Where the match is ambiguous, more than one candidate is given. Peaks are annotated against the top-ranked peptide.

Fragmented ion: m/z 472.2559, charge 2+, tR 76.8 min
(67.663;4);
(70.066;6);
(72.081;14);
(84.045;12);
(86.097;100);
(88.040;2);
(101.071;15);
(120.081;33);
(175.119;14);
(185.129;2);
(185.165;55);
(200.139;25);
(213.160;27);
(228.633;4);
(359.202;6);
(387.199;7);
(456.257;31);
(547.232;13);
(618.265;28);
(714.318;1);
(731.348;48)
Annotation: y1 = 175.119 | y3 = 387.199 | y4 = 547.232 | y5 = 618.265 | y6 = 731.348 | b2 = 213.160 | y6-NH3 = 714.318 | a2 = 185.165 | int(IA) = 185.129 | imm. P = 70.066 | imm. V = 72.081 | imm. L/I = 86.097 | imm. D = 88.040
Candidate: LVIAC[Carbamidomethyl]PDR - confident, 99%
Modified residues: carbamidomethylation on C5; Chemical formula: C40H70N12O12S; Backbone bonds with an ion: 5 of 7; From protein: Formyltetrahydrofolate deformylase (purU-II, Q88N49); Position in protein: 6-13; Taxon: Pseudomonas putida; Stretches of unproven order: L1-V2, P6-D7

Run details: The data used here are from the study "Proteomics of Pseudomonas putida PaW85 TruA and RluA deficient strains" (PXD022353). organism=Pseudomonas putida KT2440. Recorded for this sample: strain: PaW85 (KT2440 isogenic); material: whole cells; genotype: truA deletion; medium: M9 glucose + casamino acids; time: mid-log phase. Protease used: trypsin. What were the spectra measured on? LTQ Orbitrap XL.